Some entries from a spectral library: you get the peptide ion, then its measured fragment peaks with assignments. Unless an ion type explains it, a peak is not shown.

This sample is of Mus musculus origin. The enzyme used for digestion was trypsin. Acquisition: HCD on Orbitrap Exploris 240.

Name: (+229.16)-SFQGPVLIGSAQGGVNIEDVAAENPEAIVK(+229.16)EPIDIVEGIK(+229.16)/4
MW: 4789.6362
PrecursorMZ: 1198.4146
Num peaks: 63
200.103 4 AQ internal
200.139 10 NI-CO internal
214.118 7 VN internal
227.102 4 PE internal
228.134 8 NI internal
230.169 23 intact tag
298.139 9 PEA internal
317.202 5 b1+
344.156 4 GSAQ internal
376.275 29 y1+
464.270 7 b2+
472.203 11 NIED internal
487.309 4 K(+229.16)E internal
489.358 7 y2+
546.379 32 y3+
586.376 5 VK(+229.16)E internal
592.327 22 b3+
649.349 25 b4+
675.423 23 y4+
774.489 18 y5+
817.475 15 a6+
845.470 78 b6+
850.022 19 y11++
867.549 5 PEAIVK(+229.16) internal
887.575 28 y6+
899.556 16 y12++
930.563 8 a7+
947.592 4 y13-NH3++
956.103 8 y13++
958.554 100 b7+
991.616 11 y14++
1002.598 15 y7+
1071.638 88 b8+
1104.663 61 y16++
1128.657 18 b9+
1153.175 6 y17-NH3++
1161.689 21 y17++
1212.737 41 y9+
1215.691 18 b10+
1226.202 14 y18++
1226.707 23 y18++ 13C
1258.729 4 a11+
1261.724 29 y19++
1268.718 5 b11-H2O+
1269.726 6 b11-H2O+ 13C
1286.728 20 b11+
1297.241 24 y20++
1341.782 12 y10+
1346.781 6 y21++
1347.276 15 y21++ 13C
1395.781 4 y22-NH3++
1404.291 13 y22++
1414.788 18 b12+
1460.309 5 y23-NH3++
1468.806 17 y23++
1471.814 6 b13+
1472.809 6 b13+ 13C
1528.834 7 b14+
1582.368 4 y25++
1582.882 11 y25++ 13C
1627.907 7 b15+
1699.032 10 y11+
1798.107 8 y12+
P(correct): 99%